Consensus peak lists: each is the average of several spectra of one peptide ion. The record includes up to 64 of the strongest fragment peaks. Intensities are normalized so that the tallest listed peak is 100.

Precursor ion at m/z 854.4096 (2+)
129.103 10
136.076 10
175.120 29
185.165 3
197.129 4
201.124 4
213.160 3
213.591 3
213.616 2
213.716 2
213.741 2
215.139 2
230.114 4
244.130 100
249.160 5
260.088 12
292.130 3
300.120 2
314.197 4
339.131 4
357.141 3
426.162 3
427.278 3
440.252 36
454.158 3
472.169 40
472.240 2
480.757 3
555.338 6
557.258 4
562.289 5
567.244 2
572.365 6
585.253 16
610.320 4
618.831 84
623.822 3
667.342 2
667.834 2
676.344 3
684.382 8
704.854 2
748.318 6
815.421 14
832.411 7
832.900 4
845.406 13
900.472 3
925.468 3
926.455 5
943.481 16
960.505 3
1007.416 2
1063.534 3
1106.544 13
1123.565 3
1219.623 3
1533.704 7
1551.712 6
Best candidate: Q[Gln->pyro-Glu]TSGDLYQMEQIRR (high, 99%)
Mods: cyclisation to pyroglutamate on Q1; Molecular formula: C71H114N22O25S; Calculated mass: 1706.8046 Da; Order not shown by the fragments: Q1-S3, Q8-M9, Q11-R13
Fragment ions: {"Y immonium": 136.076, "y1": 175.120, "int SGD": 260.088, "int YQ": 292.130, "b3": 300.120, "y2-NH3": 314.197, "b4-H2O": 339.131, "b4": 357.141, "y3-NH3": 427.278, "b5-H2O": 454.158, "b5": 472.169, "y7-NH3++": 472.240, "y7++": 480.757, "y4-NH3": 555.338, "a6": 557.258, "y8++": 562.289, "b6-H2O": 567.244, "y4": 572.365, "b6": 585.253, "y9-NH3++": 610.320, "y9++": 618.831, "y10-H2O++": 667.342, "y10-NH3++": 667.834, "y10++": 676.344, "y5-NH3": 684.382, "y11++": 704.854, "b7": 748.318, "y6-NH3": 815.421, "prec-H2O++": 845.406, "y7-NH3": 943.481, "y7": 960.505, "b9": 1007.416, "y8-NH3": 1106.544, "y8": 1123.565, "y9-NH3": 1219.623, "b13": 1533.704}

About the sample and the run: Organism(s): Escherichia coli. For these spectra the fragmentation method was HCD.